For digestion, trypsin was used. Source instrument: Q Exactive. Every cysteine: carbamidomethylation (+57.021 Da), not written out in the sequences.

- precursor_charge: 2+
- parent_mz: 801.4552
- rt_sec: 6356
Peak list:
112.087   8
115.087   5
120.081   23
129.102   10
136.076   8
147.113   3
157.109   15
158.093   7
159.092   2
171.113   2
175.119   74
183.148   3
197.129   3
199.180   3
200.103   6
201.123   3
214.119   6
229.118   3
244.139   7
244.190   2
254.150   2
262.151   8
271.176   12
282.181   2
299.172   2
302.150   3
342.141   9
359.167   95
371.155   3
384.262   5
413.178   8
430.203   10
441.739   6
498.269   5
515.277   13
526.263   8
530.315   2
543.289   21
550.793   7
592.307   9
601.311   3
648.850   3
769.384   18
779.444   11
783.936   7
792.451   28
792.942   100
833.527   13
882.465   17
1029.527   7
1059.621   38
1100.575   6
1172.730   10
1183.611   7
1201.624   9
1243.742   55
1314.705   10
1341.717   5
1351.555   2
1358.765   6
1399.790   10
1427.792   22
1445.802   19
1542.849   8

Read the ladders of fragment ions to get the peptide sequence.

Precursor m/z = 801.4552, charge = 2+, neutral mass = 1600.896 Da.

The y-ion series, read from the C-terminus, with a start of 19.018 (water plus a proton):
y1 175.119: +156.101 = R
y 833.527: +658.408 = an unresolved gap
y 1059.621: +226.094 = possibly E + P (order not shown)
y 1243.742: +184.121 = possibly A + L/I (order not shown)
y 1358.765: +115.023 = D
y 1445.802: +87.037 = S
The whole peptide (MH+) lies 156.10 above the last y ion, matching R

Reading from the N-terminal end, the b series starts at a proton (1.007):
b2 244.139: +243.132 = possibly D + K, or R + S (order not shown)
b3 359.167: +115.028 = D
b4 430.203: +71.036 = A
b5 543.289: +113.086 = L/I
b7 769.384: +226.095 = possibly E + P (order not shown)
b8 882.465: +113.081 = L/I
b9 1029.527: +147.062 = F
b10 1100.575: +71.048 = A
b11 1201.624: +101.049 = T
b12 1314.705: +113.081 = L/I
b13 1427.792: +113.087 = L/I
Last b -> MH+ - H2O (whole peptide): 156.10 = R

Sequence with mass gaps: RSDAL(226.095 Da)LFATLLR. L is written for L/I.

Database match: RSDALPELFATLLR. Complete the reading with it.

226.095 Da is PE, whose residues add up to 226.095.
Its calculated mass is 1600.894 Da, and the precursor gives 1600.896.

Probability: 0.99
Peak assignments:
| m/z | ion |
|---|---|
| 112.087 | Imm-R-NH3 |
| 120.081 | Imm-F |
| 157.109 | y1-H2O |
| 158.093 | y1-NH3 |
| 175.119 | y1 |
| 244.139 | b2 |
| 271.176 | y2-NH3 |
| 282.181 | ALP internal |
| 342.141 | b3-NH3 |
| 359.167 | b3 |
| 384.262 | y3-NH3 |
| 413.178 | b4-NH3 |
| 430.203 | b4 |
| 441.739 | b8++ |
| 515.277 | b9++ |
| 526.263 | b5-NH3 |
| 530.315 | y9++ |
| 543.289 | b5 |
| 550.793 | b10++ |
| 592.307 | b11-H2O++ |
| 601.311 | b11++ |
| 648.850 | b12-H2O++ |
| 769.384 | b7 |
| 792.451 | precursor-H2O++ |
| 792.942 | precursor-NH3++ |
| 833.527 | y7 |
| 882.465 | b8 |
| 1029.527 | b9 |
| 1059.621 | y9 |
| 1100.575 | b10 |
| 1183.611 | b11-H2O |
| 1201.624 | b11 |
| 1243.742 | y11 |
| 1314.705 | b12 |
| 1358.765 | y12 |
| 1399.790 | a13 |
| 1427.792 | b13 |
| 1445.802 | y13 |